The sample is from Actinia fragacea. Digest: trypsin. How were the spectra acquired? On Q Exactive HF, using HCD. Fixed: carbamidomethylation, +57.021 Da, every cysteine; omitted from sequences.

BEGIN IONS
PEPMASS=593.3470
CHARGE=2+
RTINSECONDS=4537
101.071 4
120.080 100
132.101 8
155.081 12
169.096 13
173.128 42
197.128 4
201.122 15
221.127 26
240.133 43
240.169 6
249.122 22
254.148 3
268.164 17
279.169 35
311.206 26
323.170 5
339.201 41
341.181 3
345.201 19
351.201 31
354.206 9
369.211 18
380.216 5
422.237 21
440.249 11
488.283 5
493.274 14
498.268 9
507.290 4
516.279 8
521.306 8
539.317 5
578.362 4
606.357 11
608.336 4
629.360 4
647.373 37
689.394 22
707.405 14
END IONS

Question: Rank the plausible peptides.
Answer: TVPAAVPGITFL
Match confidence: 0.99
Other candidates: none in contention

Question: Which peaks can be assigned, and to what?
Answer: 132.101 = y1 +L, 279.169 = y2 +F, 380.216 = y3 +T, 647.373 = y6 +PGI, 201.122 = b2 +TV, 369.211 = b4 +PA, 440.249 = b5 +A, 539.317 = b6 +V, 629.360 = y6-H2O, 351.201 = b4-H2O, 422.237 = b5-H2O, 521.306 = b6-H2O, 173.128 = a2, 155.081 = PG internal, 169.096 = PA internal, 197.128 = VP internal, 221.127 = TF-CO internal, 240.133 = PAA internal, 249.122 = TF internal, 254.148 = VPG internal, 268.164 = VPA internal, 339.201 = VPAA internal, 493.274 = PAAVPG internal, 516.279 = PGITF internal, 120.080 = imm(F)